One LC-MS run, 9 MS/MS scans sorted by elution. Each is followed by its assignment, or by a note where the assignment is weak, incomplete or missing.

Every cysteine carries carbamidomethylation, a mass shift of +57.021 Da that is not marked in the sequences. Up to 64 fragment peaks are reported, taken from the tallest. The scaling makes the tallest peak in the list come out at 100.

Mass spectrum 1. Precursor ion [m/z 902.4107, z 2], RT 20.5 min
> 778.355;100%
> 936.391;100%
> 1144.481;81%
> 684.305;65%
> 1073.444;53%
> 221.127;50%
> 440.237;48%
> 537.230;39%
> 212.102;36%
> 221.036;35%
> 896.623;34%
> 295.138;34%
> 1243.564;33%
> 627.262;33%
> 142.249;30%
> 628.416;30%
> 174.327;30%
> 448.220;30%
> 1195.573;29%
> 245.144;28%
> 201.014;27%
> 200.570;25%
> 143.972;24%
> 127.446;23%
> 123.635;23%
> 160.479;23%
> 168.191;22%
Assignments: 440.237 [y4] | 684.305 [y6] | 936.391 [y8] | 1073.444 [y9] | 537.230 [y9 2+] | 1144.481 [y10] | 1243.564 [y11] | 778.355 [y14 2+] | 221.127 [a2] | 212.102 [internal-PN]
Candidate: TFPNTVAHHDDEHGAR 90%
Error: -0.9 ppm; Share of listed intensity explained: 56%

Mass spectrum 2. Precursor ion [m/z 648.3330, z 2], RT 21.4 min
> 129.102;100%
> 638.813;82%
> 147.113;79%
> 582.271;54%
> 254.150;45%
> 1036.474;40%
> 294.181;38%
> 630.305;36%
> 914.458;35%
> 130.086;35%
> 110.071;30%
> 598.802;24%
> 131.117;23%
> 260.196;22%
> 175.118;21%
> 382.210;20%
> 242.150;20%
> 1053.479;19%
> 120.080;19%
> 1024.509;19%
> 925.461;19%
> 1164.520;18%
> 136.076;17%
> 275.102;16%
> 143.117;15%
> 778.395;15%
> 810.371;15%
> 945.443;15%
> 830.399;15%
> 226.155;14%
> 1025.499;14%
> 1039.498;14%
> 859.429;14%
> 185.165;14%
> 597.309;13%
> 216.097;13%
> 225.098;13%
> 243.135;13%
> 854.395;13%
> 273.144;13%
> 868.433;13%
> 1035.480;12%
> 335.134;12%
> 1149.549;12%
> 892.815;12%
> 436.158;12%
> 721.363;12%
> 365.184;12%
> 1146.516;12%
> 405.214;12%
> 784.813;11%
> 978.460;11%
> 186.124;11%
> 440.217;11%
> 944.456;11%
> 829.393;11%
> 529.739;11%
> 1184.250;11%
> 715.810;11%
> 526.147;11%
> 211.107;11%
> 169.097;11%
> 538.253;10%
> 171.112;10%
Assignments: 147.113 [y1] | 260.196 [y2] | 914.458 [y8] | 254.150 [b2] | 382.210 [b3] | 778.395 [b7] | 1036.474 [b9] | 1149.549 [b10] | 129.102 [y1-H2O] | 130.086 [y1-NH3] | 1024.509 [y9-H2O] | 1025.499 [y9-NH3] | 365.184 [b3-NH3] | 226.155 [a2] | 110.071 [imm H]
Candidate: [Delta:H(2)C(2)]-VQQHGTTEEIK 60%; else none of these 40%

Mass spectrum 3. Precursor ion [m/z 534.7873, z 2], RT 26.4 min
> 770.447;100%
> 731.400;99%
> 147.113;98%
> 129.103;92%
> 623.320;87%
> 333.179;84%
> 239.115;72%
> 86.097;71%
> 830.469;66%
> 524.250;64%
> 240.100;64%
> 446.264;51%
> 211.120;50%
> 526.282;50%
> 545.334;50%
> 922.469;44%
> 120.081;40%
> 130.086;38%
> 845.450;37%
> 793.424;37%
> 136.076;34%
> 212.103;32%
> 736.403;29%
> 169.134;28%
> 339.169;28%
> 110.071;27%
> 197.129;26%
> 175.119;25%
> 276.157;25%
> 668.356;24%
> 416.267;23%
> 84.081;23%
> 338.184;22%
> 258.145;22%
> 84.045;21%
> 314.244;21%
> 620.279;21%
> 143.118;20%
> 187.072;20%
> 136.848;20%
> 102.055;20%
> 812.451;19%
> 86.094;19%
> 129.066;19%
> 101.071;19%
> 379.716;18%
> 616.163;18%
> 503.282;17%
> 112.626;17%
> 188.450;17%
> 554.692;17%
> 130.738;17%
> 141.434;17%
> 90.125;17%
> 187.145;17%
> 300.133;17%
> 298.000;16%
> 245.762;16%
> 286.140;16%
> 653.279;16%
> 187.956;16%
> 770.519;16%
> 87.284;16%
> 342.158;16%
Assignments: none
Candidate: unknown

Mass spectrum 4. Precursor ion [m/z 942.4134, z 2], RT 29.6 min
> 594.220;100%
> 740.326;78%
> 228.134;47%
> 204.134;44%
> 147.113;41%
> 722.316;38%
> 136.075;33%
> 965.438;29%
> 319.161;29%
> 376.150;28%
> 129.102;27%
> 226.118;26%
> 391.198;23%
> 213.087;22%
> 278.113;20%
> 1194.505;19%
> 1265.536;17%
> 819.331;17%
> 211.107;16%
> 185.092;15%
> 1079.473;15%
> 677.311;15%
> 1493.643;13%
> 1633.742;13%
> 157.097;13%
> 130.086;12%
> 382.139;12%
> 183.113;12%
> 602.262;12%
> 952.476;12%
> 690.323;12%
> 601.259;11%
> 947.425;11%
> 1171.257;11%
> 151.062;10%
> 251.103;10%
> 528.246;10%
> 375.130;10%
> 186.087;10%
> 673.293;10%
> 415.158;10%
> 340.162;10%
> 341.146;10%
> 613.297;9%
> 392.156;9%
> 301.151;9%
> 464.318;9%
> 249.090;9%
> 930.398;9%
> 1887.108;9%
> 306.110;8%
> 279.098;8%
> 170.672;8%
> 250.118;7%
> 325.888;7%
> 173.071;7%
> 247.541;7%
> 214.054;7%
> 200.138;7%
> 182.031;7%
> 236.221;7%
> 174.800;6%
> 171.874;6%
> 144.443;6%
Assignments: 147.113 [y1] | 528.246 [y3] | 740.326 [y5] | 965.438 [y7] | 1079.473 [y8] | 1194.505 [y9] | 1265.536 [y10] | 1493.643 [y12] | 228.134 [b2] | 391.198 [b3] | 690.323 [b6] | 129.102 [y1-H2O] | 130.086 [y1-NH3] | 722.316 [y5-H2O] | 947.425 [y7-H2O] | 211.107 [b2-NH3] | 602.262 [b5-NH3] | 673.293 [b6-NH3] | 200.138 [a2] | 185.092 [internal-PD-CO] | 186.087 [internal-NA] | 213.087 [internal-PD] | 226.118 [internal-PQ] | 250.118 [internal-NY-CO] | 251.103 [internal-DY-CO] | 278.113 [internal-NY] | 279.098 [internal-DY] | 340.162 [internal-NPQ] | 341.146 [internal-QPD] | 376.150 [internal-PDY] | 382.139 [internal-YW[Dioxidation]] | 392.156 [internal-NYN] | 415.158 [internal-NNAD] | 594.220 [internal-PDYW[Dioxidation]] | 601.259 [internal-PQPDY] | 819.331 [internal-PQPDYW[Dioxidation]] | 136.075 [imm Y]
Candidate: LNYNNADNPQPDYW[Dioxidation]K 90%
Error: +0.0 ppm; Share of listed intensity explained: 73%

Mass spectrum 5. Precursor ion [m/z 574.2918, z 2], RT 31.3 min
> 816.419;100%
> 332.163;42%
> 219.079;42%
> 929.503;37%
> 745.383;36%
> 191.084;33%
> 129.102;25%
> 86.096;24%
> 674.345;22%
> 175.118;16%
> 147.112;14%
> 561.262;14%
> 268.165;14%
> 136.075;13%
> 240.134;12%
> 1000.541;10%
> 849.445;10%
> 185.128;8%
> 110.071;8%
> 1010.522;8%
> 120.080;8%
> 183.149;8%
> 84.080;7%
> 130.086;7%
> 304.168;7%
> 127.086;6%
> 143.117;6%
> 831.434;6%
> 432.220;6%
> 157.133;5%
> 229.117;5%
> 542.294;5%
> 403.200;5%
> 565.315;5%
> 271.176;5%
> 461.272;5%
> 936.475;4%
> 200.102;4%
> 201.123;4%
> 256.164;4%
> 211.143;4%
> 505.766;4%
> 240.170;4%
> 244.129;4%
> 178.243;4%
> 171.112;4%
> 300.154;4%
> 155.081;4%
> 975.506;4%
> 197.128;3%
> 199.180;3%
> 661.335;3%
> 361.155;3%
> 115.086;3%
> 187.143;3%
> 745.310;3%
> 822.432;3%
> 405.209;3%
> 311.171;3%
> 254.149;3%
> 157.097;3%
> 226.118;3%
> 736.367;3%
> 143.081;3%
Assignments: 175.118 [y1] | 432.220 [y3] | 561.262 [y4] | 674.345 [y5] | 745.383 [y6] | 816.419 [y7] | 929.503 [y8] | 1000.541 [y9] | 219.079 [b2] | 332.163 [b3] | 403.200 [b4] | 155.081 [b2-CH4SO] | 268.165 [b3-CH4SO] | 191.084 [a2] | 304.168 [a3] | 542.294 [p-CH4SO 2+] | 115.086 [internal-AA-CO] | 143.081 [internal-AA] | 157.133 [internal-AI-CO] | 185.128 [internal-AI] | 256.164 [internal-AIA] | 86.096 [imm L/I]
Candidate: M[Oxidation]AIAALENE[Methyl]R 85%; else none of these 15%
Error: -1.1 ppm; Share of listed intensity explained: 65%

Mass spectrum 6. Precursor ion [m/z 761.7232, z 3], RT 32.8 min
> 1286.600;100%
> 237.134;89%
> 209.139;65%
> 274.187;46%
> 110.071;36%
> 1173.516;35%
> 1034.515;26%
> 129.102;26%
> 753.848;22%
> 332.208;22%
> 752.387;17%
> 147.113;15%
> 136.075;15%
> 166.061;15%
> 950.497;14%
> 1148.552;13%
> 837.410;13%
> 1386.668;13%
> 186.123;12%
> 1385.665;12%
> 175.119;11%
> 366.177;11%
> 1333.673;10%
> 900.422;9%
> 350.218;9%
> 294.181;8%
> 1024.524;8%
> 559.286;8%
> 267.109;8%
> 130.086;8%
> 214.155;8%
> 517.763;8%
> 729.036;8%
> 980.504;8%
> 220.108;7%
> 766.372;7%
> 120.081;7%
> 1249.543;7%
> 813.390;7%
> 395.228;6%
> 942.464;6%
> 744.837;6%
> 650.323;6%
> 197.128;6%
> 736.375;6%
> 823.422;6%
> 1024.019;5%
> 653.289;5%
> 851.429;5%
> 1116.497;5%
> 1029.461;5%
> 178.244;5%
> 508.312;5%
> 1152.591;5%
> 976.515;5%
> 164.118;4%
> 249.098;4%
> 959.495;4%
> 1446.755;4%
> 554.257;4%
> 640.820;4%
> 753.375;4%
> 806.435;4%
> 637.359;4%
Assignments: none
Candidate: unidentified

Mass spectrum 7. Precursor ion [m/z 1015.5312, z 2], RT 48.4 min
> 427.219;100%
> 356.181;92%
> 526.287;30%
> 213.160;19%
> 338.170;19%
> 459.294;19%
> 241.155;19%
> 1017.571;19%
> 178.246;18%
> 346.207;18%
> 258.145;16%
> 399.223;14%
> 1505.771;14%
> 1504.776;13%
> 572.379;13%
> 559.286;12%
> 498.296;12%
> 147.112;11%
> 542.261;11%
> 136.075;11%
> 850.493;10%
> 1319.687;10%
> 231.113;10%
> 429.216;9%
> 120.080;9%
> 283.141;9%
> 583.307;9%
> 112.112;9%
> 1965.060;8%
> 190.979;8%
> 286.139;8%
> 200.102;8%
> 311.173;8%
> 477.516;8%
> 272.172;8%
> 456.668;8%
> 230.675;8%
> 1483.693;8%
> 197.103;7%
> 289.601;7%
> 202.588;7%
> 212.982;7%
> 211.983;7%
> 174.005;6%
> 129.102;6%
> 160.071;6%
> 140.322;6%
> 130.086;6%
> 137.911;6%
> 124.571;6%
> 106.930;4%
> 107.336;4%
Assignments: 147.112 [y1] | 346.207 [y3] | 459.294 [y4] | 572.379 [y5] | 1017.571 [y9] | 1319.687 [y12] | 1504.776 [y14] | 241.155 [b2] | 356.181 [b3] | 427.219 [b4] | 526.287 [b5] | 583.307 [b6] | 129.102 [y1-H2O] | 130.086 [y1-NH3] | 258.145 [y2-NH3] | 338.170 [b3-H2O] | 112.112 [a1] | 213.160 [a2] | 399.223 [a4] | 200.102 [internal-AQ] | 283.141 [internal-NPA] | 286.139 [internal-DAV] | 559.286 [internal-PANYL] | 136.075 [imm Y] | 1505.771 [y14 isotope]
Candidate: [Delta:H(2)C(2)]-ITDAVGQSTNPANYLIAQK 90%
Error: -0.1 ppm; Share of listed intensity explained: 70%

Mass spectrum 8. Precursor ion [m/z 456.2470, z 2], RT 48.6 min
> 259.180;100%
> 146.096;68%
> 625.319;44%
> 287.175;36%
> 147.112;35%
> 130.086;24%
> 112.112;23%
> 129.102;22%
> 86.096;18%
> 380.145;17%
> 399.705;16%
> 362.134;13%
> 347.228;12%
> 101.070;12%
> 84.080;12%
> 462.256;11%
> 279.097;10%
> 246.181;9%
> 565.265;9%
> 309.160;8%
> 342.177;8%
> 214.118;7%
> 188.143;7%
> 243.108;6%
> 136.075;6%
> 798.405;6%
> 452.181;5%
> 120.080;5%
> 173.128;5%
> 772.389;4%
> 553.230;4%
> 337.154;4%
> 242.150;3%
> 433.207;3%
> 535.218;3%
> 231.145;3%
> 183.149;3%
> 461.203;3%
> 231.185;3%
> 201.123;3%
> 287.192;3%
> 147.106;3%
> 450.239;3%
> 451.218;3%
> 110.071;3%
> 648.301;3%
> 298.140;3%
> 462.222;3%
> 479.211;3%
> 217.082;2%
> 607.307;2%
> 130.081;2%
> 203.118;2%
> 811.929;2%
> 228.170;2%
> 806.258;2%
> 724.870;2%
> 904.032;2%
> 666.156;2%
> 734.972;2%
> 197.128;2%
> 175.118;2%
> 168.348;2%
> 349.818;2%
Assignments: 147.112 [y1] | 246.181 [y2] | 347.228 [y3] | 462.256 [y4] | 625.319 [y5] | 772.389 [y6] | 287.175 [b2] | 450.239 [b3] | 565.265 [b4] | 129.102 [y1-H2O] | 130.086 [y1-NH3] | 228.170 [y2-H2O] | 607.307 [y5-H2O] | 648.301 [b5-H2O] | 112.112 [a1] | 259.180 [a2] | 173.128 [internal-TV-CO] | 201.123 [internal-TV] | 217.082 [internal-DT] | 279.097 [internal-YD] | 362.134 [internal-YDT-H2O] | 380.145 [internal-YDT] | 479.211 [internal-YDTV] | 84.080 [imm K-NH3] | 86.096 [imm L/I] | 120.080 [imm F] | 136.075 [imm Y]
Candidate: [Delta:H(2)C(2)]-LFYDTVK 70%; else none of these 30%

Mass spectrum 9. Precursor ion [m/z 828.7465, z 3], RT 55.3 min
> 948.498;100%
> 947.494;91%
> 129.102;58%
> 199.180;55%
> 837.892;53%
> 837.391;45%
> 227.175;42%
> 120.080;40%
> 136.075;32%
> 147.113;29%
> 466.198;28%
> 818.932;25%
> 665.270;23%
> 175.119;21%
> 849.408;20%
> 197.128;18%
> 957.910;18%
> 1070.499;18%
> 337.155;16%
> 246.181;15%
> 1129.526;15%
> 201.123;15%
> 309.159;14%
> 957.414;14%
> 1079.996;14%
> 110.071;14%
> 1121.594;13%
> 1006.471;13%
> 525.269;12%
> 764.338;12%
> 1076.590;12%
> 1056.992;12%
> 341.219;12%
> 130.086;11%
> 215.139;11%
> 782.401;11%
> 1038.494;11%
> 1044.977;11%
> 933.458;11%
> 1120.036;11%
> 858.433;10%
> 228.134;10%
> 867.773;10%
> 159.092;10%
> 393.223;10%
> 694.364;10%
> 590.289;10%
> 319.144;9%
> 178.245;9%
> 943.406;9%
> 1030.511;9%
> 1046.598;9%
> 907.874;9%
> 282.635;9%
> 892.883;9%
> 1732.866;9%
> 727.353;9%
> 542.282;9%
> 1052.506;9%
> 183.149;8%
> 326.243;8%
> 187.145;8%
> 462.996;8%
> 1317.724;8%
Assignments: 147.113 [y1] | 246.181 [y2] | 837.391 [y15 2+] | 1079.996 [y20 2+] | 1129.526 [y21 2+] | 227.175 [b2] | 326.243 [b3] | 129.102 [y1-H2O] | 130.086 [y1-NH3] | 199.180 [a2] | 228.134 [internal-VAG] | 341.219 [internal-IVAG] | 120.080 [imm F] | 136.075 [imm Y] | 837.892 [y15 2+ isotope]
Candidate: IIVAGLEDPGPAYFIASEEEVVK, carrying a calcium ion in place of two protons (+37.947 Da) at an undetermined site 40%; else none of these 60%

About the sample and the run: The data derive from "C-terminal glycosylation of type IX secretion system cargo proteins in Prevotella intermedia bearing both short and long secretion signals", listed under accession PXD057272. The sample analysed here came from Prevotella intermedia ATCC 25611 = DSM 20706. The study characterises C-terminal glycosylation and signal cleavage of type IX secretion system cargo proteins in Prevotella intermedia, which carry short or long C-terminal signal domains. Membrane and outer membrane vesicle fractions were partially deglycosylated, separated by SDS-PAGE into gel segments and analysed by LC-MS/MS; culture fluid proteins below 10 kDa were analysed to locate cleavage sites. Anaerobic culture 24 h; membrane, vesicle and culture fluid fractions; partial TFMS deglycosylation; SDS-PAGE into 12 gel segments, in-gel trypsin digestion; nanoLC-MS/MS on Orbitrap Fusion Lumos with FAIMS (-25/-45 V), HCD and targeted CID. The sample: strain: ATCC 25611; medium: brain-heart infusion and tryptic soy broth with hemin, vitamin K and cysteine; time: 24 h growth. For digestion, trypsin was used. Analysis was carried out on Orbitrap Fusion Lumos.